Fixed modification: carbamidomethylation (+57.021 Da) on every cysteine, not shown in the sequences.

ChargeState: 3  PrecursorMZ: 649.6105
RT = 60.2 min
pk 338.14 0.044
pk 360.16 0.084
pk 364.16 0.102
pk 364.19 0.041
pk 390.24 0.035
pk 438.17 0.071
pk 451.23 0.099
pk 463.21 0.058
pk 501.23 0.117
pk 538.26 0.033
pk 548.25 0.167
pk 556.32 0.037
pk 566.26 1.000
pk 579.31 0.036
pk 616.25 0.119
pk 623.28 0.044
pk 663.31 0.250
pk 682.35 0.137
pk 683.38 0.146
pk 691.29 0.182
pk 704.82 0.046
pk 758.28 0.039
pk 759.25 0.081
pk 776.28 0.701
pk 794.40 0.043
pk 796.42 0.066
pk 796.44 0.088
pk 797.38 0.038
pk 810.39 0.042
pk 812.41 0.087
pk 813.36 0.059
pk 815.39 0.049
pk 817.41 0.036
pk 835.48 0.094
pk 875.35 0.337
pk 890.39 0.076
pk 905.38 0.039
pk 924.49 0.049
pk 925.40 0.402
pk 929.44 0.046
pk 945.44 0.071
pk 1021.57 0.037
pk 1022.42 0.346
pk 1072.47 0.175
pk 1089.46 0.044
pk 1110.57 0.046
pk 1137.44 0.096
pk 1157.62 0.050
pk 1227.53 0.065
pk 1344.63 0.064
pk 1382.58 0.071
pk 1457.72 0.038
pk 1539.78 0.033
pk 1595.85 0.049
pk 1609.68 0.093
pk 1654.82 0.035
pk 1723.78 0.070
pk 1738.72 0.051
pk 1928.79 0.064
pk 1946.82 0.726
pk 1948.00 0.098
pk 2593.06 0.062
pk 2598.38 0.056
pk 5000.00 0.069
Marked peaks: y3 +CGK = 364.16, y4 +H = 501.23, y5 +D = 616.25, y6 +C = 776.28, y7 +V = 875.35, y7²⁺ = 438.17, y8 +F = 1022.42, y9 +D = 1137.44, y11²⁺ +PF = 691.29, y13 +LD = 1609.68, y14 +E = 1738.72, y15²⁺ +A = 905.38, b3 +HAE = 338.14, b4 +L = 451.23, b5 +D = 566.26, b6 +P = 663.31, b7 +F = 810.39, b8 +D = 925.40, b8²⁺ = 463.21, b9 +F = 1072.47, y6-H2O = 758.28, y6-NH3 = 759.25, b5-H2O = 548.25, a5 = 538.26, p = 1946.82, int. DPF = 360.16
Top hit: HAELDPFDFVCDHCGK - 0.99
Modifications: only the fixed ones
Chemical formula: C84H119N23O27S2
Calculated mass: 1945.8087 Da
Precursor mass error: +0.5 ppm
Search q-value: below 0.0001
Measured neutral mass: 1945.810 Da
Residues whose order the peaks leave open: C14-K16

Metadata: Sample from Adineta vaga. Sample details: material: whole animal soluble protein extract. Digestion protease: trypsin. The spectra were recorded on timsTOF Pro.